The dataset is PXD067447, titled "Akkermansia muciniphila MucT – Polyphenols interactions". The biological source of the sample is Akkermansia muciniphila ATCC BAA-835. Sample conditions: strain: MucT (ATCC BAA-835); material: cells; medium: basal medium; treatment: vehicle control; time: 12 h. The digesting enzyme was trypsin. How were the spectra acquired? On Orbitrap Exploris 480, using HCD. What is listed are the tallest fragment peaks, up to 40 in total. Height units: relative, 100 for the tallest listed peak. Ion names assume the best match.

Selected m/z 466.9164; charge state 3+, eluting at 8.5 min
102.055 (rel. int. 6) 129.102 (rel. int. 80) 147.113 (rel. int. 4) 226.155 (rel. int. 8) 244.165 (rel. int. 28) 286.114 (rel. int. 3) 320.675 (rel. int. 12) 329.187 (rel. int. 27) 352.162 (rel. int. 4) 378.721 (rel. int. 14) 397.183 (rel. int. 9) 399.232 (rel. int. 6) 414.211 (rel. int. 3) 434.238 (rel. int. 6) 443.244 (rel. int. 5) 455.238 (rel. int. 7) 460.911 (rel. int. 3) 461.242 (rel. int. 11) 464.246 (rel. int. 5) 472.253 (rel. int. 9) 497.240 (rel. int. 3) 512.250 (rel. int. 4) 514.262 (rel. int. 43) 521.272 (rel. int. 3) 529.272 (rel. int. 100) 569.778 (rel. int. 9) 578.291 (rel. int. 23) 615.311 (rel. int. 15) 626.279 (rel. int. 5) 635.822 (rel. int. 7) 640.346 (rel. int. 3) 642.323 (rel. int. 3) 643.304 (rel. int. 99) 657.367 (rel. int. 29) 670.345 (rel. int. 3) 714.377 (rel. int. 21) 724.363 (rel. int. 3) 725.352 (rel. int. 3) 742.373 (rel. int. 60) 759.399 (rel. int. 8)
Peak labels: [(147.113, "y1 +K"), (244.165, "y2 +P"), (472.253, "y5 +GGN"), (529.272, "y6 +G"), (657.367, "y7 +K"), (329.187, "y7^2"), (378.721, "y8^2 +V"), (443.244, "y9^2 +E"), (399.232, "b3 +RLE"), (514.262, "b4 +D"), (643.304, "b5 +E"), (742.373, "b6 +V"), (464.246, "b8^2 +KG"), (521.272, "b10^2 +GG"), (578.291, "b11^2 +N"), (129.102, "y1-18"), (226.155, "y2-18"), (512.250, "y6-17"), (640.346, "y7-17"), (320.675, "y7-17^2"), (434.238, "y9-18^2"), (497.240, "b4-17"), (626.279, "b5-17"), (724.363, "b6-18"), (725.352, "b6-17"), (455.238, "b8-18^2"), (569.778, "b11-17^2"), (615.311, "a5"), (714.377, "a6"), (460.911, "parent-18^3"), (461.242, "parent-17^3"), (286.114, "int(GGGN)"), (102.055, "imm E")]
Candidate: RLEDEVKGGGNPK
Confidence: confident
Mods: none
Elemental formula: C58H99N19O21
Precursor mass error: +0.8 ppm
Bonds covered: 9 of 12
Protein's organism: Akkermansia muciniphila
Measured neutral mass: 1397.727 Da